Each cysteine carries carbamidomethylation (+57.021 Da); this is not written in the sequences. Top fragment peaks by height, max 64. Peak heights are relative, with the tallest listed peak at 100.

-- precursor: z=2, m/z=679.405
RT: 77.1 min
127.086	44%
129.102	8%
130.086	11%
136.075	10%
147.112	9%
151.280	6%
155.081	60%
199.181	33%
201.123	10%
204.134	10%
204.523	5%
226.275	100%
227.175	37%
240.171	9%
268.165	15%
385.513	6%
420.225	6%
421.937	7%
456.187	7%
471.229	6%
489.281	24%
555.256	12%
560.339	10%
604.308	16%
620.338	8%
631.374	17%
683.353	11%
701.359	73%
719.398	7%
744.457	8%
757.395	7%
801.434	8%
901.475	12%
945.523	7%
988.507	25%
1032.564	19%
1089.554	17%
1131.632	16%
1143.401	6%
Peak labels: y1 +K (147.112), y2 +G (204.134), y6 (560.339), y7 +A (631.374), y8 +I (744.457), y11 +SNS (1032.564), y12 +V (1131.632), b2 +LL (227.175), y1-H2O (129.102), y1-NH3 (130.086), a2 (199.181)
Candidates, best first:
- LLVSNSIAGSVIGK (firm)
Formula: C60H108N16O19
Bonds covered: 7 of 13
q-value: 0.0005
Protein: K Homology domain-containing protein (CHLRE_16g672750v5, A8J3F8)
Residues: 47-60
Neutral mass: 1356.795 Da

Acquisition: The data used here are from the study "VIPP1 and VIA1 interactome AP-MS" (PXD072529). Species in the dataset: Synechocystis sp. PCC 6803 and Chlamydomonas reinhardtii. Sample conditions: extract: co-immunoprecipitation eluate, in-gel trypsin digest. Digestion enzyme: trypsin. Fragmentation was done with HCD.